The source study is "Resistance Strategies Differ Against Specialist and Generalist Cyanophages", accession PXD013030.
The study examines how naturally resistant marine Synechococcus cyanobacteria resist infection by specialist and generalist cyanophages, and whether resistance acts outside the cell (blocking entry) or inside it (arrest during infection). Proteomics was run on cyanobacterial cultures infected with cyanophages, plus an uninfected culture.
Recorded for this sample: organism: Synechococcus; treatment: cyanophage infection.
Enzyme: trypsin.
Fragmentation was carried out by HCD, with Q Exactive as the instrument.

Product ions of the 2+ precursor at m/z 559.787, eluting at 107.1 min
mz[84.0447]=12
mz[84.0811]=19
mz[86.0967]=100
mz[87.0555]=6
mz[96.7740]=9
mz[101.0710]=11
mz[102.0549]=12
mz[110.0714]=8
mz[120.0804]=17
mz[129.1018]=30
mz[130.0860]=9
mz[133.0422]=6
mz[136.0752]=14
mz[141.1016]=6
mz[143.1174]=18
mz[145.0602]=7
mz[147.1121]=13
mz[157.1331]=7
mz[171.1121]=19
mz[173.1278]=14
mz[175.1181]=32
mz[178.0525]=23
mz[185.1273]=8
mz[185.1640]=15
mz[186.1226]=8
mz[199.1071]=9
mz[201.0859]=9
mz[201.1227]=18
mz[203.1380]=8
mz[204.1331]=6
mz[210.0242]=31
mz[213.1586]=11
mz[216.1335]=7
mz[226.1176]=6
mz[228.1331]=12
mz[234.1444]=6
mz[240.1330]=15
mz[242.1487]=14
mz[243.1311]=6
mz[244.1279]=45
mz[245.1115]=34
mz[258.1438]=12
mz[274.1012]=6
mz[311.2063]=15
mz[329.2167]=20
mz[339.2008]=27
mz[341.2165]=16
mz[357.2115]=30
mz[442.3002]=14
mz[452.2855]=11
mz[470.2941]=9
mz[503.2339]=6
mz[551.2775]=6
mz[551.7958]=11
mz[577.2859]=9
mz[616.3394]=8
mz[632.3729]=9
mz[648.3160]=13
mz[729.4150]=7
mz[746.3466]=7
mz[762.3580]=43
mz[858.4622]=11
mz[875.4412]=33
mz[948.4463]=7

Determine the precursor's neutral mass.
With 1.00728 as the proton mass, (m/z − 1.00728) × 2 = 1117.559 Da.

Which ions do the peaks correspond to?
imm(K-NH3) (84.0811), imm(L/I) (86.0967), imm(N) (87.0555), y1-H2O (129.1018), y1-NH3 (130.0860), b2 (145.0602), y1 (147.1121), a3 (216.1335), b3-H2O (226.1176), y2 (234.1444), b3 (244.1279), y3-H2O (329.2167), b4-H2O (339.2008), b4 (357.2115), precursor-NH3++ (551.2775), y5 (577.2859), y6 (648.3160), y7 (762.3580), y8 (875.4412)

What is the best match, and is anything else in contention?
SGVINADDLSK - very high, 99%

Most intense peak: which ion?
The ion at m/z 86.0967 is imm(L/I), corresponding to the immonium ion of leucine or isoleucine.

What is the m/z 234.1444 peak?
For m/z 234.1444, the assignment is y2: the last 2 residues (SK), charge 1+.

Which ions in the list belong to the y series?
y1, y2, y5, y6, y7 and y8.

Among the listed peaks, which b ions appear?
b2, b3 and b4.